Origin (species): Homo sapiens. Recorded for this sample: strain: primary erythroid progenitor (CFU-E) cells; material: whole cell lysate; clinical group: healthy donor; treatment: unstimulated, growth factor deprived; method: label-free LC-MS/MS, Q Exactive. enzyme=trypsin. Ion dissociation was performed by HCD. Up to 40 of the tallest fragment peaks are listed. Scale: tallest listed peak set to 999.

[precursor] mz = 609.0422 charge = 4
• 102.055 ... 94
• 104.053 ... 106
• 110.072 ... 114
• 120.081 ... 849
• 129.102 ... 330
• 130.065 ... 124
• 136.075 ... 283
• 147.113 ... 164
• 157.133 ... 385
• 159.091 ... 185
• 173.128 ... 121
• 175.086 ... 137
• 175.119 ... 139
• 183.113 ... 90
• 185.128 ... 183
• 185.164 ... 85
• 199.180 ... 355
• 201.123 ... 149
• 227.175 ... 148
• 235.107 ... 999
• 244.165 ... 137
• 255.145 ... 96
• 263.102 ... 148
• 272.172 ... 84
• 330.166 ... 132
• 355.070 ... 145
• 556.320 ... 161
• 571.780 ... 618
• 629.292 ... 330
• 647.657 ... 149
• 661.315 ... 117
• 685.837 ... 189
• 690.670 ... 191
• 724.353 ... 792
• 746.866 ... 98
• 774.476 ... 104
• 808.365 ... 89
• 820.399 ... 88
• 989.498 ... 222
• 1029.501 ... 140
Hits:
* DFTEDRIWLN(+0.98)GREEDVGQPR (90%)
Modified residues: deamidation on N10; Chemical formula: C104H157N31O37; Calculated monoisotopic mass: 2432.1357 Da; Precursor mass error: +1.7 ppm; From protein: Diphosphomevalonate decarboxylase (MVD, P53602); Position in protein: 59-78; Species: Homo sapiens; Observed mass: 2432.140 Da
Assignments: y1 at 175.119 | y2 at 272.172 | y5 at 556.320 | y10++ at 571.780 | y11++ at 629.292 | y12++ at 685.837 | y16+++ at 647.657 | y17+++ at 690.670 | y18+++ at 724.353 | b2 at 263.102 | y2-NH3 at 255.145 | a2 at 235.107 | imm. E at 102.055 | imm. F at 120.081 | imm. W at 159.091